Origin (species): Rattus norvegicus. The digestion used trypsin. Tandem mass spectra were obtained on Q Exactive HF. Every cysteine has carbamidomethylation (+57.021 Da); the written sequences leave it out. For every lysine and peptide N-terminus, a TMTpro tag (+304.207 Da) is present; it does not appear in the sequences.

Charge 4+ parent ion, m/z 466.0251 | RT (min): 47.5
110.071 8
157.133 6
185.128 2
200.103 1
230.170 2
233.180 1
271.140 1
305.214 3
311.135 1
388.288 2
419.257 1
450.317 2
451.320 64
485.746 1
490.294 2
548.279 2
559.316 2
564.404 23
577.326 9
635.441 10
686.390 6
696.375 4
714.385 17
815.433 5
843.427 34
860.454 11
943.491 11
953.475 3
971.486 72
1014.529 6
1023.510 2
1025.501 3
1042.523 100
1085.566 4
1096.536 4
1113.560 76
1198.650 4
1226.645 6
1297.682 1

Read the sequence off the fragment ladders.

Converting the precursor at m/z 466.0251 (4+) to neutral mass gives 1860.071 Da.

y ions, from the C-terminus, starting at water plus a proton (19.018):
y1 451.320: +432.302 = K(+304.21)
y2 564.404: +113.084 = L/I
y3 635.441: +71.037 = A
Last y -> MH+ (whole peptide): 1225.64 = a stretch of undetermined residues

Reading from the N-terminal end, the b series starts at a proton (1.007):
b1 419.257: +418.250 = N with the terminal +304.21
b2 490.294: +71.037 = A
b3 577.326: +87.032 = S
b4 714.385: +137.059 = H
b5 843.427: +129.042 = E
b6 971.486: +128.059 = Q
b7 1042.523: +71.037 = A
b8 1113.560: +71.037 = A
b9 1226.645: +113.085 = L/I
b10 1297.682: +71.037 = A
MH+ less water exceeds the last b ion by 545.39, corresponding to perhaps K(+304.21) + L/I (order unknown)

Assigned peptide NASHEQAAIALK, theoretical mass 1860.071 Da. The mass differences alone cannot distinguish L from I.

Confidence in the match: 99%
Peaks accounted for: immonium H = 110.071, int(AI-CO) = 157.133, int(AI) = 185.128, int(QA) = 200.103, int(QAA) = 271.140, cleaved tag = 305.214, b1 = 419.257, y1 = 451.320, b2 = 490.294, b8-H2O^2 = 548.279, b3-H2O = 559.316, y2 = 564.404, b3 = 577.326, y3 = 635.441, a4 = 686.390, b4-H2O = 696.375, b4 = 714.385, a5 = 815.433, b5 = 843.427, a6 = 943.491, b6-H2O = 953.475, b6 = 971.486, a7 = 1014.529, b7-NH3 = 1025.501, b7 = 1042.523, a8 = 1085.566, b8-NH3 = 1096.536, b8 = 1113.560, a9 = 1198.650, b9 = 1226.645, b10 = 1297.682